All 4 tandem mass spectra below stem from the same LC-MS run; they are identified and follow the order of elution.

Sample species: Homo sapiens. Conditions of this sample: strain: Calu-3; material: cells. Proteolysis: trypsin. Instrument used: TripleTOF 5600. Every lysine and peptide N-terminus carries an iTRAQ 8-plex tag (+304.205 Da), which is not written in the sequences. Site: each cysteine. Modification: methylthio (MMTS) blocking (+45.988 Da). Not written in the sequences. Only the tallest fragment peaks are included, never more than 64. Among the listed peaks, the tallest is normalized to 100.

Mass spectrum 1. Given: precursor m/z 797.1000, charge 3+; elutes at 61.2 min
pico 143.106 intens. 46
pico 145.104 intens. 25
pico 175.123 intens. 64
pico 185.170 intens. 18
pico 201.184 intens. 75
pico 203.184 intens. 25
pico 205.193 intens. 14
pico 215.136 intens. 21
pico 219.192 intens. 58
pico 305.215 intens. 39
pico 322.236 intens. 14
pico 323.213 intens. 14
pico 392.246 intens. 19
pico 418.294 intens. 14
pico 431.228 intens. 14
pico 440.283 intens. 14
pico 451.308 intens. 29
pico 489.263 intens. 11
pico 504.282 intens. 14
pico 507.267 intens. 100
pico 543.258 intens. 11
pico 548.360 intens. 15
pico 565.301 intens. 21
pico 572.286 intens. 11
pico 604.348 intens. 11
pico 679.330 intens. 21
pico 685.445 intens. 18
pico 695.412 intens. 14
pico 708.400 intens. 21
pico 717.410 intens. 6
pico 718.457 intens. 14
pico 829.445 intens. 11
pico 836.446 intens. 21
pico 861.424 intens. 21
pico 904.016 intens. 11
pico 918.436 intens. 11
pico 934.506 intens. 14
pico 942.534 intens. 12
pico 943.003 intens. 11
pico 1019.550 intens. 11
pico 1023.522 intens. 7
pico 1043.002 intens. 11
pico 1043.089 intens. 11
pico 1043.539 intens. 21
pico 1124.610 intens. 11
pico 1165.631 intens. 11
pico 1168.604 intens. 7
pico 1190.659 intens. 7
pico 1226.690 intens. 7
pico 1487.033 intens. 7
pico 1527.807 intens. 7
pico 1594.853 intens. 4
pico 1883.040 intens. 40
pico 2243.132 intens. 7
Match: SDPIQEIRDLAEITTLDR
How sure: 90%
Not ruled out: n/a
Peaks accounted for:
pico 143.106 intens. 46 (unknown)
pico 145.104 intens. 25 (unknown)
pico 175.123 intens. 64 (unknown)
pico 185.170 intens. 18 (unknown)
pico 201.184 intens. 75 (unknown)
pico 203.184 intens. 25 (unknown)
pico 205.193 intens. 14 (unknown)
pico 215.136 intens. 21 (unknown)
pico 219.192 intens. 58 (unknown)
pico 305.215 intens. 39 (tag ion)
pico 322.236 intens. 14 (unknown)
pico 323.213 intens. 14 (unknown)
pico 392.246 intens. 19 (b1)
pico 418.294 intens. 14 (unknown)
pico 431.228 intens. 14 (unknown)
pico 440.283 intens. 14 (unknown)
pico 451.308 intens. 29 (unknown)
pico 489.263 intens. 11 (b2-H2O)
pico 504.282 intens. 14 (y4)
pico 507.267 intens. 100 (b2)
pico 543.258 intens. 11 (unknown)
pico 548.360 intens. 15 (unknown)
pico 565.301 intens. 21 (y10-NH3 2+)
pico 572.286 intens. 11 (unknown)
pico 604.348 intens. 11 (unknown)
pico 679.330 intens. 21 (unknown)
pico 685.445 intens. 18 (unknown)
pico 695.412 intens. 14 (unknown)
pico 708.400 intens. 21 (y12 2+)
pico 717.410 intens. 6 (b4)
pico 718.457 intens. 14 (unknown)
pico 829.445 intens. 11 (y7-H2O)
pico 836.446 intens. 21 (b12 2+)
pico 861.424 intens. 21 (unknown)
pico 904.016 intens. 11 (unknown)
pico 918.436 intens. 11 (unknown)
pico 934.506 intens. 14 (b14-H2O 2+)
pico 942.534 intens. 12 (unknown)
pico 943.003 intens. 11 (unknown)
pico 1019.550 intens. 11 (unknown)
pico 1023.522 intens. 7 (unknown)
pico 1043.002 intens. 11 (unknown)
pico 1043.089 intens. 11 (unknown)
pico 1043.539 intens. 21 (unknown)
pico 1124.610 intens. 11 (unknown)
pico 1165.631 intens. 11 (unknown)
pico 1168.604 intens. 7 (unknown)
pico 1190.659 intens. 7 (unknown)
pico 1226.690 intens. 7 (b8-NH3)
pico 1487.033 intens. 7 (unknown)
pico 1527.807 intens. 7 (y13-NH3)
pico 1594.853 intens. 4 (unknown)
pico 1883.040 intens. 40 (y16)
pico 2243.132 intens. 7 (unknown)

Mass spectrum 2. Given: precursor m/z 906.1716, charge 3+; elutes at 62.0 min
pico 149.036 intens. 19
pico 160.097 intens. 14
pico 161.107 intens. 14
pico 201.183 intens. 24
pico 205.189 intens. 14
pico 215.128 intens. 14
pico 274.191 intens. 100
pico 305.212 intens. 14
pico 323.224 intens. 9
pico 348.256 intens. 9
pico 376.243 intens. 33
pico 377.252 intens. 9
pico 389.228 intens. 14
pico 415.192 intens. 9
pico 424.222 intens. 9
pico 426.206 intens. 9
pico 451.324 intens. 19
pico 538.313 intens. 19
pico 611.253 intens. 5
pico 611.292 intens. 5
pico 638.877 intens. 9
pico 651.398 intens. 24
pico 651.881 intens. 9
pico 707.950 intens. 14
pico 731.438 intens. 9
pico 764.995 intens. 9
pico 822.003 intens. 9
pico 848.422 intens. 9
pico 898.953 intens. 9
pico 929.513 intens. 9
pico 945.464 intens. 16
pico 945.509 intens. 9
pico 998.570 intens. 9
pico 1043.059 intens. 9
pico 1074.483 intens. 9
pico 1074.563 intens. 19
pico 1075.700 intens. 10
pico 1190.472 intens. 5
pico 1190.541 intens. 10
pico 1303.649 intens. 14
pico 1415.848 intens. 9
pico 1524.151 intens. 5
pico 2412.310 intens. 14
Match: ALFARPDLLLLDEPTNMLDVR
How sure: 90%
Not ruled out: n/a
Peaks accounted for:
pico 149.036 intens. 19 (unknown)
pico 160.097 intens. 14 (unknown)
pico 161.107 intens. 14 (unknown)
pico 201.183 intens. 24 (unknown)
pico 205.189 intens. 14 (unknown)
pico 215.128 intens. 14 (unknown)
pico 274.191 intens. 100 (y2)
pico 305.212 intens. 14 (tag ion)
pico 323.224 intens. 9 (unknown)
pico 348.256 intens. 9 (a1)
pico 376.243 intens. 33 (b1)
pico 377.252 intens. 9 (unknown)
pico 389.228 intens. 14 (unknown)
pico 415.192 intens. 9 (unknown)
pico 424.222 intens. 9 (unknown)
pico 426.206 intens. 9 (unknown)
pico 451.324 intens. 19 (unknown)
pico 538.313 intens. 19 (b7 2+)
pico 611.253 intens. 5 (unknown)
pico 611.292 intens. 5 (unknown)
pico 638.877 intens. 9 (unknown)
pico 651.398 intens. 24 (b9 2+)
pico 651.881 intens. 9 (unknown)
pico 707.950 intens. 14 (b10 2+)
pico 731.438 intens. 9 (unknown)
pico 764.995 intens. 9 (unknown)
pico 822.003 intens. 9 (b12 2+)
pico 848.422 intens. 9 (y7)
pico 898.953 intens. 9 (unknown)
pico 929.513 intens. 9 (unknown)
pico 945.464 intens. 16 (y8)
pico 945.509 intens. 9 (unknown)
pico 998.570 intens. 9 (unknown)
pico 1043.059 intens. 9 (unknown)
pico 1074.483 intens. 9 (unknown)
pico 1074.563 intens. 19 (unknown)
pico 1075.700 intens. 10 (unknown)
pico 1190.472 intens. 5 (unknown)
pico 1190.541 intens. 10 (unknown)
pico 1303.649 intens. 14 (unknown)
pico 1415.848 intens. 9 (unknown)
pico 1524.151 intens. 5 (unknown)
pico 2412.310 intens. 14 (unknown)

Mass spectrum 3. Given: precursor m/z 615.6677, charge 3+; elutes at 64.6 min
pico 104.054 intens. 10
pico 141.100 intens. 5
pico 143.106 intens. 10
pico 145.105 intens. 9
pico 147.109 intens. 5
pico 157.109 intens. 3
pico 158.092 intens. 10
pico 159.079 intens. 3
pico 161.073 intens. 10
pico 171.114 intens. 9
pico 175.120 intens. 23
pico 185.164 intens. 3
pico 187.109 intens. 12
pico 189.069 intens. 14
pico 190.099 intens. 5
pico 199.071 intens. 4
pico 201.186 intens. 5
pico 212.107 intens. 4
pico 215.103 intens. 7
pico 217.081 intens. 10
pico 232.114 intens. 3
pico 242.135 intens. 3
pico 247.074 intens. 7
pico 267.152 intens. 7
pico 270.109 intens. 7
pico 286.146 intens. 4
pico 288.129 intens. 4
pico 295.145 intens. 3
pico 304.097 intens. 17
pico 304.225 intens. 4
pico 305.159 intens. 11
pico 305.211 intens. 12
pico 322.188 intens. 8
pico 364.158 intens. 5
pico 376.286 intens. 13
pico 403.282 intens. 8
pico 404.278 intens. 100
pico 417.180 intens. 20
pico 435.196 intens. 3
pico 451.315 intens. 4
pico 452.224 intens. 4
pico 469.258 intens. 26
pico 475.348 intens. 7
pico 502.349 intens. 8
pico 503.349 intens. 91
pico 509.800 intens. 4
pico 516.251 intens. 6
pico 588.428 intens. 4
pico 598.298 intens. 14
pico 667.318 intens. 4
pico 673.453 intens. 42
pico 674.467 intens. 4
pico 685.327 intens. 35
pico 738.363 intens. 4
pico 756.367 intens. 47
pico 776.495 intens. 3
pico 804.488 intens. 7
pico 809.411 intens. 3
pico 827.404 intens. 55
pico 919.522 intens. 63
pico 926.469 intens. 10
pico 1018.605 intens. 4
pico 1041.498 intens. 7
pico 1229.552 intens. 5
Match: VVIGMDVAASEFFR
How sure: 99%
Not ruled out: n/a
Peaks accounted for:
pico 104.054 intens. 10 (Imm-M)
pico 141.100 intens. 5 (unknown)
pico 143.106 intens. 10 (unknown)
pico 145.105 intens. 9 (unknown)
pico 147.109 intens. 5 (unknown)
pico 157.109 intens. 3 (y1-H2O)
pico 158.092 intens. 10 (y1-NH3)
pico 159.079 intens. 3 (unknown)
pico 161.073 intens. 10 (internal-GM-CO)
pico 171.114 intens. 9 (internal-IG)
pico 175.120 intens. 23 (y1)
pico 185.164 intens. 3 (unknown)
pico 187.109 intens. 12 (internal-DV-CO)
pico 189.069 intens. 14 (internal-GM)
pico 190.099 intens. 5 (unknown)
pico 199.071 intens. 4 (internal-SE-H2O)
pico 201.186 intens. 5 (unknown)
pico 212.107 intens. 4 (unknown)
pico 215.103 intens. 7 (internal-DV)
pico 217.081 intens. 10 (internal-SE)
pico 232.114 intens. 3 (unknown)
pico 242.135 intens. 3 (unknown)
pico 247.074 intens. 7 (internal-MD)
pico 267.152 intens. 7 (unknown)
pico 270.109 intens. 7 (unknown)
pico 286.146 intens. 4 (unknown)
pico 288.129 intens. 4 (unknown)
pico 295.145 intens. 3 (internal-FF)
pico 304.097 intens. 17 (internal-GMD)
pico 304.225 intens. 4 (unknown)
pico 305.159 intens. 11 (y2-NH3)
pico 305.211 intens. 12 (tag ion)
pico 322.188 intens. 8 (y2)
pico 364.158 intens. 5 (unknown)
pico 376.286 intens. 13 (a1)
pico 403.282 intens. 8 (unknown)
pico 404.278 intens. 100 (b1)
pico 417.180 intens. 20 (internal-IGMD)
pico 435.196 intens. 3 (unknown)
pico 451.315 intens. 4 (unknown)
pico 452.224 intens. 4 (y3-NH3)
pico 469.258 intens. 26 (y3)
pico 475.348 intens. 7 (a2)
pico 502.349 intens. 8 (unknown)
pico 503.349 intens. 91 (b2)
pico 509.800 intens. 4 (unknown)
pico 516.251 intens. 6 (unknown)
pico 588.428 intens. 4 (a3)
pico 598.298 intens. 14 (y4)
pico 667.318 intens. 4 (y5-H2O)
pico 673.453 intens. 42 (b4)
pico 674.467 intens. 4 (unknown)
pico 685.327 intens. 35 (y5)
pico 738.363 intens. 4 (y6-H2O)
pico 756.367 intens. 47 (y6)
pico 776.495 intens. 3 (a5)
pico 804.488 intens. 7 (b5)
pico 809.411 intens. 3 (unknown)
pico 827.404 intens. 55 (y7)
pico 919.522 intens. 63 (b6)
pico 926.469 intens. 10 (y8)
pico 1018.605 intens. 4 (b7)
pico 1041.498 intens. 7 (y9)
pico 1229.552 intens. 5 (y11)

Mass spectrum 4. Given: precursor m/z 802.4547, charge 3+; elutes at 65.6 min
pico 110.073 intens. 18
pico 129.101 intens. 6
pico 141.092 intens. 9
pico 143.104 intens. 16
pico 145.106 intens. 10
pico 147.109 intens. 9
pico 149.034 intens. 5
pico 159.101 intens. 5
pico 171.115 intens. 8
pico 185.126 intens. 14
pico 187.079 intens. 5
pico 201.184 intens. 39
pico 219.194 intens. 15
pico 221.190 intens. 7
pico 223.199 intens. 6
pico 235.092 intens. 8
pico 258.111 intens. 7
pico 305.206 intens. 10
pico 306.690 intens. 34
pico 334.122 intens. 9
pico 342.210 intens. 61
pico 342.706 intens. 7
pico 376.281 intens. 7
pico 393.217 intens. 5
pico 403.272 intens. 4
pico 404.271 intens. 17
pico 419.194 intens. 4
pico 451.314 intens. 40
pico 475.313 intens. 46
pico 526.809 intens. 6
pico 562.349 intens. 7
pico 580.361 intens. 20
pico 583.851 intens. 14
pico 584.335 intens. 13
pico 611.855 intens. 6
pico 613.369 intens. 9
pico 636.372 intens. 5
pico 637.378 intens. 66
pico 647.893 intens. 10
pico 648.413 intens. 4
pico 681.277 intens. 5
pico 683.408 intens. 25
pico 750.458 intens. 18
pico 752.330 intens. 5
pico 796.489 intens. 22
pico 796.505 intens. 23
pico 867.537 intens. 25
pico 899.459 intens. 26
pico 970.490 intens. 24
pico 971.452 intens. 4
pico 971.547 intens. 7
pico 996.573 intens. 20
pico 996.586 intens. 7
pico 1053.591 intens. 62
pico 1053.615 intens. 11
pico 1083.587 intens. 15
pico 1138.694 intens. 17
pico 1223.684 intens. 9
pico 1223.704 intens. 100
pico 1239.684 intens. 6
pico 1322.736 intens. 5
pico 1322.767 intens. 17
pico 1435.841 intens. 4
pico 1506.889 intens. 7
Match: VAHALAEGLGVIACIGEK
How sure: 99%
Not ruled out: n/a
Peaks accounted for:
pico 110.073 intens. 18 (Imm-H)
pico 129.101 intens. 6 (unknown)
pico 141.092 intens. 9 (unknown)
pico 143.104 intens. 16 (unknown)
pico 145.106 intens. 10 (unknown)
pico 147.109 intens. 9 (unknown)
pico 149.034 intens. 5 (unknown)
pico 159.101 intens. 5 (unknown)
pico 171.115 intens. 8 (unknown)
pico 185.126 intens. 14 (internal-AL)
pico 187.079 intens. 5 (unknown)
pico 201.184 intens. 39 (unknown)
pico 219.194 intens. 15 (unknown)
pico 221.190 intens. 7 (unknown)
pico 223.199 intens. 6 (unknown)
pico 235.092 intens. 8 (unknown)
pico 258.111 intens. 7 (unknown)
pico 305.206 intens. 10 (unknown)
pico 306.690 intens. 34 (b3 2+)
pico 334.122 intens. 9 (internal-IAC)
pico 342.210 intens. 61 (b4 2+)
pico 342.706 intens. 7 (unknown)
pico 376.281 intens. 7 (a1)
pico 393.217 intens. 5 (unknown)
pico 403.272 intens. 4 (unknown)
pico 404.271 intens. 17 (unknown)
pico 419.194 intens. 4 (unknown)
pico 451.314 intens. 40 (y1)
pico 475.313 intens. 46 (b2)
pico 526.809 intens. 6 (unknown)
pico 562.349 intens. 7 (y2-H2O)
pico 580.361 intens. 20 (y2)
pico 583.851 intens. 14 (b9 2+)
pico 584.335 intens. 13 (unknown)
pico 611.855 intens. 6 (unknown)
pico 613.369 intens. 9 (unknown)
pico 636.372 intens. 5 (unknown)
pico 637.378 intens. 66 (y3)
pico 647.893 intens. 10 (unknown)
pico 648.413 intens. 4 (unknown)
pico 681.277 intens. 5 (unknown)
pico 683.408 intens. 25 (b4)
pico 750.458 intens. 18 (y4)
pico 752.330 intens. 5 (unknown)
pico 796.489 intens. 22 (unknown)
pico 796.505 intens. 23 (b5)
pico 867.537 intens. 25 (b6)
pico 899.459 intens. 26 (y5)
pico 970.490 intens. 24 (y6)
pico 971.452 intens. 4 (unknown)
pico 971.547 intens. 7 (unknown)
pico 996.573 intens. 20 (b7)
pico 996.586 intens. 7 (unknown)
pico 1053.591 intens. 62 (b8)
pico 1053.615 intens. 11 (unknown)
pico 1083.587 intens. 15 (y7)
pico 1138.694 intens. 17 (unknown)
pico 1223.684 intens. 9 (unknown)
pico 1223.704 intens. 100 (b10)
pico 1239.684 intens. 6 (y9)
pico 1322.736 intens. 5 (unknown)
pico 1322.767 intens. 17 (b11)
pico 1435.841 intens. 4 (b12)
pico 1506.889 intens. 7 (b13)